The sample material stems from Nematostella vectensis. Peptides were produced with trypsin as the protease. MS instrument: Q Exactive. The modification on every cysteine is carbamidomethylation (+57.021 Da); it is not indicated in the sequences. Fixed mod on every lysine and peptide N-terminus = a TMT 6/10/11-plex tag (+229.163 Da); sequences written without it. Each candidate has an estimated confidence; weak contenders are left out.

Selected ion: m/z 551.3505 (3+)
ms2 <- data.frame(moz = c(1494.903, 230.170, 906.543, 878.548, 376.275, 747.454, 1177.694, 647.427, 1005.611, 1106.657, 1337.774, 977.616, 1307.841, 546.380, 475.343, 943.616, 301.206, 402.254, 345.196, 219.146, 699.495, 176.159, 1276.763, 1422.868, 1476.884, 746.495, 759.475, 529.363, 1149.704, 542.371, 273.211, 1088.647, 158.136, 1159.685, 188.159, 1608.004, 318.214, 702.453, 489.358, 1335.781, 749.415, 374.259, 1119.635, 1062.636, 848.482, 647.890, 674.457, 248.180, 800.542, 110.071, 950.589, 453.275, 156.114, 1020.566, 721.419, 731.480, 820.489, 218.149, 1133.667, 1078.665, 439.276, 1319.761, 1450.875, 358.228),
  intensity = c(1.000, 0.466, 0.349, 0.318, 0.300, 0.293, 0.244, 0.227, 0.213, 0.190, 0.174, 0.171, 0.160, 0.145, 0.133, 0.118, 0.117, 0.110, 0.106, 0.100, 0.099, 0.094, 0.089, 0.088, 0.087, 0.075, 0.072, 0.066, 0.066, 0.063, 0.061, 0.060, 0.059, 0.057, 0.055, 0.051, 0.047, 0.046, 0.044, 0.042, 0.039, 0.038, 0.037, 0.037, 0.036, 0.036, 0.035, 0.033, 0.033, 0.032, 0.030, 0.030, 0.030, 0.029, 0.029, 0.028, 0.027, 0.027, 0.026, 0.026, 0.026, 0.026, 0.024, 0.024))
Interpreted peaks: [(230.170, "cleaved tag"), (345.196, "b1"), (376.275, "y1"), (475.343, "y2"), (546.380, "y3"), (647.427, "y4"), (674.457, "a2"), (702.453, "b2"), (731.480, "a3"), (746.495, "y5"), (759.475, "b3"), (878.548, "a4"), (906.543, "b4"), (950.589, "y7"), (977.616, "a5"), (1005.611, "b5"), (1078.665, "a6"), (1088.647, "b6-H2O"), (1106.657, "b6"), (1149.704, "a7"), (1159.685, "b7-H2O"), (1177.694, "b7"), (1276.763, "b8"), (1307.841, "y8")]
Best hit: DKGFVTAVK 0.99
Modifications: only the fixed ones
Elemental formula: C68[13C]12H133N14[15N]3O19
Calculated monoisotopic mass: 1651.0277 Da
Mass error: +1.2 ppm
Backbone bonds with an ion: 8 of 8
Protein: Cathepsin L (NEMVEDRAFT_v1g180651, A7RPY5)
Organism: Nematostella vectensis
Observed mass: 1651.030 Da